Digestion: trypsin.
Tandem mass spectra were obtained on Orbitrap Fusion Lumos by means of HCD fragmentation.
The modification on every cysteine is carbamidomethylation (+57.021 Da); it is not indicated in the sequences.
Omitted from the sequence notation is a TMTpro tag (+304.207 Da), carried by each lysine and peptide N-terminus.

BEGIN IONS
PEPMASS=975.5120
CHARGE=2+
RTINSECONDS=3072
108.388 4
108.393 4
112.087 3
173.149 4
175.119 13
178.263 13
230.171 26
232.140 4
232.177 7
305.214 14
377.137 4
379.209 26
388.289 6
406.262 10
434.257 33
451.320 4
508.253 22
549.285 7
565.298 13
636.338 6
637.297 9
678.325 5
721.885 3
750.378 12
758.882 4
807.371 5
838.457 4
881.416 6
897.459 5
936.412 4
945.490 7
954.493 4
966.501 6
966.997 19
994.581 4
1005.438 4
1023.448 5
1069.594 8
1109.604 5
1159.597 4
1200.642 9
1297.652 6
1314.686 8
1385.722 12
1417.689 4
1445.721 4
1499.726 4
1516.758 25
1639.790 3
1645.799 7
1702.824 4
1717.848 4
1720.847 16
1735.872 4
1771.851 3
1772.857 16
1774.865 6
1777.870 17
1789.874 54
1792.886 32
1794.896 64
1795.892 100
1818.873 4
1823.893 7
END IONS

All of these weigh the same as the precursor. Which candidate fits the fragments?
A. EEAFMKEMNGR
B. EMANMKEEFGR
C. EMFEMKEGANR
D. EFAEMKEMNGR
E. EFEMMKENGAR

EMANMKEEFGR (B). Looking at matched b and y ions, we get 5 for A, 17 for B, 7 for C, 5 for D and 5 for E.

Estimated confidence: firm, 99%
Interpreted peaks:
* 112.087 = R-NH3 immonium
* 175.119 = y1
* 232.140 = y2
* 305.214 = cleaved tag
* 379.209 = y3
* 406.262 = a1
* 434.257 = b1
* 508.253 = y4
* 565.298 = b2
* 636.338 = b3
* 637.297 = y5
* 721.885 = b7++
* 750.378 = b4
* 758.882 = y10++
* 881.416 = b5
* 966.501 = precursor-H2O++
* 966.997 = precursor-NH3++
* 1069.594 = y6
* 1200.642 = y7
* 1297.652 = y8-NH3
* 1314.686 = y8
* 1385.722 = y9
* 1499.726 = y10-NH3
* 1516.758 = y10
Probably mixed in: EDEEESLNEVGYDDIGGCRK [z=3] - y1 451.320, b2 549.285, b3 678.325, b4 807.371, b5 936.412, y6 994.581, b6 1023.448, y7 1109.604